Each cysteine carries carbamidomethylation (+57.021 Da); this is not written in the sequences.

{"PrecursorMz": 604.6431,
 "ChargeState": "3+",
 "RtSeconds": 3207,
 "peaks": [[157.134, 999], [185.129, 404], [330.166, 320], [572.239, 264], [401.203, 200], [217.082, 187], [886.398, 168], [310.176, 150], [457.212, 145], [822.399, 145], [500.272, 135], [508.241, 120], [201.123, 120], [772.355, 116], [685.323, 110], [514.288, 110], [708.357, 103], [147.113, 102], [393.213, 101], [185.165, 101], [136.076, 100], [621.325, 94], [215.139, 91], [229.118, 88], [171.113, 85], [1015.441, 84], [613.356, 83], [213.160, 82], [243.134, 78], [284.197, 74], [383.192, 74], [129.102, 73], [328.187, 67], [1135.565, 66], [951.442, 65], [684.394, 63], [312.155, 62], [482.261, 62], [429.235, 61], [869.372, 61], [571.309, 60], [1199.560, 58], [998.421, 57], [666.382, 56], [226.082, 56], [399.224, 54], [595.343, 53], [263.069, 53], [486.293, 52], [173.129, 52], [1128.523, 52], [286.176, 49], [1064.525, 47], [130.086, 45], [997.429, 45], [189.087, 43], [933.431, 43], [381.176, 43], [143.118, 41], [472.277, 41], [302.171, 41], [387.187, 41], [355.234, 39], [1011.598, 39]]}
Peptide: AITDIVALENSLDM[Oxidation]YK
Assignment confidence: very high
Modifications: oxidation on M14; Monoisotopic mass: 1810.9023 Da; Precursor mass error: +2.9 ppm; Bond coverage: 14 of 15; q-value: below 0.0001; Observed mass: 1810.907 Da
Peak assignments: y1-H2O = 129.102, y1-NH3 = 130.086, Y immonium = 136.076, internal VA-CO = 143.118, y1 = 147.113, a2 = 157.134, internal VA = 171.113, internal SL-CO = 173.129, b2 = 185.129, internal IV-CO = 185.165, internal TD-CO = 189.087, internal SL = 201.123, internal IV = 213.160, internal IT = 215.139, internal TD = 217.082, internal DI = 229.118, internal LE = 243.134, internal DM[Oxidation] = 263.069, internal IVA = 284.197, b3 = 286.176, y2 = 310.176, internal ITD-H2O = 312.155, internal DIV = 328.187, internal ITD = 330.166, b4-H2O = 383.192, y3-CH4SO = 393.213, internal DIVA = 399.224, b4 = 401.203, internal TDIV = 429.235, y3 = 457.212, a5 = 486.293, y4-CH4SO = 508.241, b5 = 514.288, y4 = 572.239, b6-H2O = 595.343, b6 = 613.356, y5-CH4SO = 621.325, b7-H2O = 666.382, b7 = 684.394, y5 = 685.323, y6-CH4SO = 708.357, y6 = 772.355, y7-CH4SO = 822.399, y7-NH3 = 869.372, y7 = 886.398, y8-CH4SO = 951.442, y8-H2O = 997.429, y8-NH3 = 998.421, y8 = 1015.441, y9-CH4SO = 1064.525, y9 = 1128.523, y10-CH4SO = 1135.565, y10 = 1199.560

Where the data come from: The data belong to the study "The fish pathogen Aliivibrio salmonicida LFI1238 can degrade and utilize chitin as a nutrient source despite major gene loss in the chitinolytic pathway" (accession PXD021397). Taxon: Aliivibrio salmonicida LFI1238. Recorded for this sample: strain: LFI1238; medium: minimal medium with 1% beta-chitin as sole carbon source; time: mid-exponential phase. Digested with trypsin. Recorded with HCD fragmentation (instrument: Q Exactive).